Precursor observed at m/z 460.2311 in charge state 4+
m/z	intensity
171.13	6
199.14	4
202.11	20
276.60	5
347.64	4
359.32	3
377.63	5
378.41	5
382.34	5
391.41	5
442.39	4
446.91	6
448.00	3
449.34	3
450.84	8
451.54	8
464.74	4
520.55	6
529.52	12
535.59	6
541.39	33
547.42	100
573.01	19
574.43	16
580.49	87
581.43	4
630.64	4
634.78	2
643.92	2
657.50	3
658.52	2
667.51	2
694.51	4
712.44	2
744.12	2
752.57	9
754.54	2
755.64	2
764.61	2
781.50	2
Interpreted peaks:
y3: 359.32
y6: 667.51
y8^2+: 464.74
y10^2+: 573.01
y13^2+: 752.57
y14^3+: 547.42
y15^3+: 580.49
b2: 199.14
b6: 694.51
y14-H2O^3+: 541.39
y15-H2O^3+: 574.43
a2: 171.13
y9^2+ or b9^2+: 529.52
Rank 1: VVK(+8)DEDSEFNDGK(+8)FGK(+8)
Chance of being right: 0.99
Modified residues: a heavy SILAC label on K3, a heavy SILAC label on K13 and a heavy SILAC label on K16
Precursor mass error: -0.2 ppm
From protein: ATP-dependent zinc metalloprotease FtsH (ftsH, A0A0H3KEJ6)
Protein positions: 619-634
Organism: Staphylococcus aureus
Order taken from the database: D4-D6, S7-E8, F9-N10, D11-K13, F14-K16

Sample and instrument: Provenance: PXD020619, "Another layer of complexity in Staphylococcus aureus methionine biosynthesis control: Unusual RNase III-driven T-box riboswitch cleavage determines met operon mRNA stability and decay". The sample is from Staphylococcus aureus subsp. aureus str. Newman. Conditions of this sample: strain: Newman; material: cells; medium: chemically defined medium without methionine; treatment: methionine addition after methionine deprivation; dose: 10 mM methionine. Peptides were produced with trypsin as the protease. The fragment scans are low resolution (about ±0.5 m/z).